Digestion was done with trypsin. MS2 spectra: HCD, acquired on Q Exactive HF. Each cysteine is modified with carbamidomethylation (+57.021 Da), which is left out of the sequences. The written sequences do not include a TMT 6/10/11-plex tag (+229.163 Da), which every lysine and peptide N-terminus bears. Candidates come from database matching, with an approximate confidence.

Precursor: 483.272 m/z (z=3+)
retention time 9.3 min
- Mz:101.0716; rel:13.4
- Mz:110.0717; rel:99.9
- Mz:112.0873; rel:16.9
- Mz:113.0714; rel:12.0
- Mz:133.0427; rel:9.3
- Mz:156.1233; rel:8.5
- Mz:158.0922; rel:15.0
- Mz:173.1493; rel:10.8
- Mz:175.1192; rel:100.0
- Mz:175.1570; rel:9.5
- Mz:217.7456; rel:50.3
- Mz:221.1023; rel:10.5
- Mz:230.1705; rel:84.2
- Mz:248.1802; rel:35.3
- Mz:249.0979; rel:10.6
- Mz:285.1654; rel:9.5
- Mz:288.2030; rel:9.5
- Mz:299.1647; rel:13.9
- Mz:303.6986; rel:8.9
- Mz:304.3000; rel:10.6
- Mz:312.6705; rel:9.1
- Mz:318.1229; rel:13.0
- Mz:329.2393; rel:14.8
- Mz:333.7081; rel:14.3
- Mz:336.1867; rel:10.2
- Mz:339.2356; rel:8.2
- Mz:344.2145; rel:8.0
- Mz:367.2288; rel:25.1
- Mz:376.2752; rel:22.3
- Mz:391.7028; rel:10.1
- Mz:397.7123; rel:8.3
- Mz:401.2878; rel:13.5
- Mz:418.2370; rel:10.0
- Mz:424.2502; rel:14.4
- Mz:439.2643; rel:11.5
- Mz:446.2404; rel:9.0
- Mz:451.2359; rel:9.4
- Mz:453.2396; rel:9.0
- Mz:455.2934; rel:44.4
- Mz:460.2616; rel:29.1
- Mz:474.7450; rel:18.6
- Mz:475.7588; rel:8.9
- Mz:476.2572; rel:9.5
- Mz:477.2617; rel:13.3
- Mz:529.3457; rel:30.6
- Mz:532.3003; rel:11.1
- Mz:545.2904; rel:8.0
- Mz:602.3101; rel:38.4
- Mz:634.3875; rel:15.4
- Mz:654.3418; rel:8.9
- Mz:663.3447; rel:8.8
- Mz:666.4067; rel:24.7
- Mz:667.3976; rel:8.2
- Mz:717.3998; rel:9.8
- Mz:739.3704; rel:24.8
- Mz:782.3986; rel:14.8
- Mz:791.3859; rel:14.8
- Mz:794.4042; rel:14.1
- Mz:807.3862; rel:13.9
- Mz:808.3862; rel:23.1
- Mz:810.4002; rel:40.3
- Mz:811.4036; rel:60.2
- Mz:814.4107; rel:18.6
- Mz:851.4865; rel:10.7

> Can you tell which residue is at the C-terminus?
R, that is, arginine.

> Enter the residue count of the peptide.
It contains 10 residues.

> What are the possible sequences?
#1 TEHGQHQLLR (confidence 0.99)

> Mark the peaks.
| m/z | ion |
|---|---|
| 175.1192 | y1 |
| 288.2030 | y2 |
| 401.2878 | y3 |
| 529.3457 | y4 |
| 666.4067 | y5 |
| 333.7081 | y5++ |
| 851.4865 | y7 |
| 460.2616 | b2 |
| 299.1647 | b3++ |
| 654.3418 | b4 |
| 782.3986 | b5 |
| 391.7028 | b5++ |
| 158.0922 | y1-NH3 |
| 477.2617 | prec-H2O+++ |
| 101.0716 | Q immonium |
| 110.0717 | H immonium |
| 112.0873 | R-NH3 immonium |
| 230.1705 | whole tag |

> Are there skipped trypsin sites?
None were missed.

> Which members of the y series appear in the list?
y1, y2, y3, y4, y5 and y7.

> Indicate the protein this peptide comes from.
G patch domain containing 2 (Gpatch2, A0ABK0L7P0), residues 436 to 445.